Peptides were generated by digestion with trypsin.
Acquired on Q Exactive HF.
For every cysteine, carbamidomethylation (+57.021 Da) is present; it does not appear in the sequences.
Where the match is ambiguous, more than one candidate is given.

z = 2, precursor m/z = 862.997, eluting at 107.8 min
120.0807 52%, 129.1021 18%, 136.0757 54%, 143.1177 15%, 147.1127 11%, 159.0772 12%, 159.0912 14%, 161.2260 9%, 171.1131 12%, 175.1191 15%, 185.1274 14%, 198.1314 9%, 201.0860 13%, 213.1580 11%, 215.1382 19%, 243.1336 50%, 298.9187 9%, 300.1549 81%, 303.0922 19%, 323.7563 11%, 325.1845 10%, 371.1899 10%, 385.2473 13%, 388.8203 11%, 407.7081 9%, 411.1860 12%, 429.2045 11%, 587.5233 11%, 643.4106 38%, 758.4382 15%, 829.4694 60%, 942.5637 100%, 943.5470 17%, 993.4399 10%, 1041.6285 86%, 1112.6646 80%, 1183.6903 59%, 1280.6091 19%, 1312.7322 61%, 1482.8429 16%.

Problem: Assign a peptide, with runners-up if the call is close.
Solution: IEGLEAAVLADLELIR
Confidence: 99%
Other contenders: nothing close

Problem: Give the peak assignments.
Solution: int GL-CO 143.1177 | int GL 171.1131 | y1 175.1191 | int LA 185.1274 | int EA 201.0860 | int VL 213.1580 | a2 215.1382 | b2 243.1336 | b3 300.1549 | int GLEA 371.1899 | y5 643.4106 | y6 758.4382 | y7 829.4694 | y8 942.5637 | y9 1041.6285 | y10 1112.6646 | y11 1183.6903 | y12 1312.7322 | y14 1482.8429

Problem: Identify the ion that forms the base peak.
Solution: m/z 942.5637 is due to y8, that is, the last 8 residues (LADLELIR), charge 1+.